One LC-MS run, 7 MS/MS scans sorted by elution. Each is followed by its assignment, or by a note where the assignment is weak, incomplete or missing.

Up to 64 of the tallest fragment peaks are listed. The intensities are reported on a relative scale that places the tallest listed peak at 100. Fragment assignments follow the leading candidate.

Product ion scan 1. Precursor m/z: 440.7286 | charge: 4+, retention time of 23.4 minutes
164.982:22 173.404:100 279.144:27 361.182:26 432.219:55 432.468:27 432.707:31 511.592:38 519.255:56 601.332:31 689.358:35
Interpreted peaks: y3 +GER at 361.182, y4 +A at 432.219, y5 +S at 519.255, y7 +GL at 689.358, y14³⁺ at 511.592
Ranking:
- NLTIRDN(deam)DKGLSAGER, 0.45
- N(deam)LTIRDNDKGLSAGER, 0.40
Protein's organism: Ferrimicrobium acidiphilum

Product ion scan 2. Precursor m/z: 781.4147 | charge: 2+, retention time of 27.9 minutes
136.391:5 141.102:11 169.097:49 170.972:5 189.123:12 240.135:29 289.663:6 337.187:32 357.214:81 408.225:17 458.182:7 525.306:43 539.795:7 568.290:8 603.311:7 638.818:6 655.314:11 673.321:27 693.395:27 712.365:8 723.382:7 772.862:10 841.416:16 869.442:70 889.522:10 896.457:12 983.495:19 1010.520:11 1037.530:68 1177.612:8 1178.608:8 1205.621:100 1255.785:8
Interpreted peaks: y2 +AV at 189.123, y4 +PA at 357.214, y6 +PA at 525.306, y8 +PA at 693.395, y10 +PV at 889.522, b7 at 673.321, b9 +PV at 869.442, b11 +PA at 1037.530, b13 +PA at 1205.621, b13²⁺ at 603.311, b7-H2O at 655.314, int PA-CO at 141.102, int PA at 169.097, int APA at 240.135, int PAPA at 337.187, int PAPAA at 408.225
Ranking:
- SKAGQ(deam)AEPVPAPAPAAV, 0.80

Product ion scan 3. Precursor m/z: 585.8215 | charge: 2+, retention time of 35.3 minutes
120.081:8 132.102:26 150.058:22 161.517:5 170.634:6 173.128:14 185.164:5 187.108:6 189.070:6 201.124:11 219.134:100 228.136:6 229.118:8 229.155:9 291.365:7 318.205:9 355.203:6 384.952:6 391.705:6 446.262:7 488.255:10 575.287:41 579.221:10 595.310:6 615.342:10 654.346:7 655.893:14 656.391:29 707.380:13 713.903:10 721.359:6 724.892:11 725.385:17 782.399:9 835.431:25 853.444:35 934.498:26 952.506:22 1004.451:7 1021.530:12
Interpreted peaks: y1 +L at 132.102, y2 +S at 219.134, y3 +V at 318.205, y5 +GA at 446.262, b8 at 725.385, b9 +G at 782.399, b10 +A at 853.444, b11 +V at 952.506, y2-H2O at 201.124, b8-H2O at 707.380, b10-H2O at 835.431, b11-H2O at 934.498, b12-H2O at 1021.530, int VS at 187.108, int VGA at 228.136
Ranking:
- LATGPEGVGAVSL, 0.90
Cleavages seen: 5 of 12; Protein's organism: Ferrimicrobium acidiphilum

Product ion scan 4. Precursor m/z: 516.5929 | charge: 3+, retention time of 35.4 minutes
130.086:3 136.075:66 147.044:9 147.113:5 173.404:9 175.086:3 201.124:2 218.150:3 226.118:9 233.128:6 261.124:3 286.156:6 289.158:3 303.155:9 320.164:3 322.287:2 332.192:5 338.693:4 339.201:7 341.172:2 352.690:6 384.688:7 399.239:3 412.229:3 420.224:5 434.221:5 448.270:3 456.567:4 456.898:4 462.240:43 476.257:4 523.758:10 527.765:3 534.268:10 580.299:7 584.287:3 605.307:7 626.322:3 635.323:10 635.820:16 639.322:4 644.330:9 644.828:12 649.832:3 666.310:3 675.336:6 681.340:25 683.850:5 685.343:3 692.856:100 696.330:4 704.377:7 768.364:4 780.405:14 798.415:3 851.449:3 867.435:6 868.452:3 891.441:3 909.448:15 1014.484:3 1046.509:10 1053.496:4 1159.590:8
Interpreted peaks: y1 +K at 147.113, y2 +A at 218.150, y3 +N at 332.192, y4 +W(ox) at 534.268, y5 +F at 681.340, y5²⁺ at 341.172, y6 +V at 780.405, y7 +E at 909.448, y8 +H at 1046.509, y8²⁺ at 523.758, y9 +L at 1159.590, y9²⁺ at 580.299, y10²⁺ +Q at 644.330, y11²⁺ +P at 692.856, y11³⁺ at 462.240, b2 +YP at 261.124, b5 +QLH at 639.322, b5²⁺ at 320.164, b6 +E at 768.364, b6²⁺ at 384.688, b7 +V at 867.435, b7²⁺ at 434.221, y1-NH3 at 130.086, y2-NH3 at 201.124, y7-H2O at 891.441, y10-H2O²⁺ at 635.323, y10-NH3²⁺ at 635.820, y11-H2O²⁺ at 683.850, a2 at 233.128, int PQ at 226.118, int PQL at 339.201, int PQLHE at 605.307, int PQLHEV at 704.377, imm Y at 136.075, y10²⁺ M+1 at 644.828
Ranking:
- YPQLHEVFW(ox)NAK, 0.90
Cleavages seen: 11 of 11; Protein's organism: Ferrimicrobium acidiphilum

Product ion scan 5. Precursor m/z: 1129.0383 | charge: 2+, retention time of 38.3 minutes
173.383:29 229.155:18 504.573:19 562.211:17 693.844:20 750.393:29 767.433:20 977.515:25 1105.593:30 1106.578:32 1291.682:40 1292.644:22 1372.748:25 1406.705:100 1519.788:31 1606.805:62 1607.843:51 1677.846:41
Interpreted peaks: y6 at 750.393, y8 +NL at 977.515, y9 +Q at 1105.593, y11 +SV at 1291.682, y12 +D at 1406.705, y13 +I at 1519.788, y14 +S at 1606.805, y15 +A at 1677.846, b5-H2O at 562.211
Ranking:
- EAQ(deam)SYASIDSVQNLYNLANR, 0.90
Cleavages seen: 8 of 19; Protein's organism: Ferrimicrobium acidiphilum

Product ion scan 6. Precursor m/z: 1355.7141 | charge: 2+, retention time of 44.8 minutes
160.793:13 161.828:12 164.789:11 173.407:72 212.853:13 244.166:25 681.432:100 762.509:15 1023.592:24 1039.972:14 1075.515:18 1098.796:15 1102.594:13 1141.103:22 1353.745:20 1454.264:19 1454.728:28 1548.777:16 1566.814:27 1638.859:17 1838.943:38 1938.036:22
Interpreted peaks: y2 +PK at 244.166, y6 at 681.432, y9 +GWV at 1023.592, y14 at 1566.814, y17 +SNA at 1838.943, y18 +V at 1938.036, y21²⁺ +PFV at 1141.103, b15-NH3 at 1454.728
Ranking:
- TLAGSPFVVSNANVNTN(deam)GWVPINLPK, 0.70
- TLAGSPFVVSNANVN(deam)TNGWVPINLPK, 0.05
- TLAGSPFVVSNAN(deam)VNTNGWVPINLPK, 0.05
Too few site-determining ions to place the modification firmly.
Protein's organism: Ferrimicrobium acidiphilum

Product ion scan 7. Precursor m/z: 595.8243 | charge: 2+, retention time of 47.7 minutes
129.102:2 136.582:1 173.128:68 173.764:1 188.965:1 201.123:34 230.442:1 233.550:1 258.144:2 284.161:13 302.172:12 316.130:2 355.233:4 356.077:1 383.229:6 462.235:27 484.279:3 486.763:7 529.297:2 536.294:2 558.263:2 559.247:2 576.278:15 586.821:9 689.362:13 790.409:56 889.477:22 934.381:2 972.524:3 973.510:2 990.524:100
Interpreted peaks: y3 +PW(diox)K at 462.235, y4 +N at 576.278, y5 +L at 689.362, y6 +T at 790.409, y7 +V at 889.477, y8 +T at 990.524, b2 +TV at 201.123, b3 +T at 302.172, y1-H2O at 129.102, y4-NH3 at 559.247, y8-H2O at 972.524, y8-H2O²⁺ at 486.763, y9-H2O²⁺ at 536.294, b3-H2O at 284.161, b4-H2O at 383.229, b5-H2O at 484.279, a2 at 173.128, prec-H2O²⁺ at 586.821, int PW(diox) at 316.130
Ranking:
- TVTVTLNPW(diox)K, 0.90
Cleavages seen: 6 of 9; Protein's organism: Ferrimicrobium acidiphilum

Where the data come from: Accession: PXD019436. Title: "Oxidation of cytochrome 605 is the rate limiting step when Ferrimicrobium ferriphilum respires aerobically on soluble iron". Sample organism: Ferrimicrobium acidiphilum DSM 19497. Sample details: strain: DSM 19497; material: cells. Protease for the digest: trypsin. Data were collected with HCD fragmentation on Orbitrap Fusion.